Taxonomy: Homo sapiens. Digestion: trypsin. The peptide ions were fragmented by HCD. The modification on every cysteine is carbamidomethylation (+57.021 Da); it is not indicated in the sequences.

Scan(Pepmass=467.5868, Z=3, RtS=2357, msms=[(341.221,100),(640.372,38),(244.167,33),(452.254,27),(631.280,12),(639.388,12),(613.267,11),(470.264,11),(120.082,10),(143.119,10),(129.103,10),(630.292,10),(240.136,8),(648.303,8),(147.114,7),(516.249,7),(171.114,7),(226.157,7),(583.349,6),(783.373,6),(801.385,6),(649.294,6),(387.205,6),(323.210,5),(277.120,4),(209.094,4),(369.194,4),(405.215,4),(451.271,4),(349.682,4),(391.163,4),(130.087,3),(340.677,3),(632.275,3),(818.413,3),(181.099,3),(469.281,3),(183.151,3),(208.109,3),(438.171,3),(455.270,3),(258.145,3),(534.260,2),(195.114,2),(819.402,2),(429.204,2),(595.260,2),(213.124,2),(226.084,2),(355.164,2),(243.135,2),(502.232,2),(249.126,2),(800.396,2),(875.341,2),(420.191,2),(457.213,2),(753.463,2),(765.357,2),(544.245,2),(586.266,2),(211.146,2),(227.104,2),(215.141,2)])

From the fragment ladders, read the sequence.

The precursor ion (m/z 467.5868, charge 3+) has a neutral mass of 1399.739 Da.

Starting from water plus a proton (19.018), the y series reads from the C-terminus:
y1 147.114: +128.096 = K
y2 244.167: +97.053 = P
y3 341.221: +97.054 = P
y4 470.264: +129.043 = tentatively E
y5 583.349: +113.085 = L/I
y6 640.372: +57.023 = G
y7 753.463: +113.091 = L/I
Intact peptide (MH+) less the final y ion: 647.28 = an unresolved gap

The b ladder begins at 1.007 (a proton) and is read from the N-terminus:
b2 258.145: +257.138 = a gap that may be E + K, or R + T (this step gives no order)
b3 405.215: +147.070 = F
b4 534.260: +129.045 = E
b5 648.303: +114.043 = N
b7 818.413: +170.110 = a gap that may be A + V, or G + L/I (this step gives no order)

These singly charged ions give only part of the sequence: [257.138]FENLGL[129.043]PPK. Leu and Ile weigh the same, so both are written L.

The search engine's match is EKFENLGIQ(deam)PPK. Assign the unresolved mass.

257.138 = EK (calculated 257.138)
129.043 = Q(deam) (calculated 129.043)
Whole peptide: calculated 1399.735 Da, measured 1399.739.

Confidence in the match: 99%
Interpreted peaks:
ion	m/z
y3	341.221
y6	640.372
y2	244.167
y4-H2O	452.254
b5-NH3	631.280
y4	470.264
immonium F	120.082
y1-H2O	129.103
b5-H2O	630.292
b2-H2O	240.136
b5	648.303
y1	147.114
b4-H2O	516.249
y3++	171.114
y2-H2O	226.157
y5	583.349
b7-NH3	801.385
b3-H2O	387.205
y3-H2O	323.210
int. FE	277.120
b3	405.215
int. FEN	391.163
y1-NH3	130.087
b7	818.413
b2	258.145
b4	534.260
int. PP	195.114
int. IQ(deam)	243.135
int. FE-CO	249.126
b7-H2O	800.396
y7	753.463
int. Q(deam)P	227.104
int. IQ(deam)-CO	215.141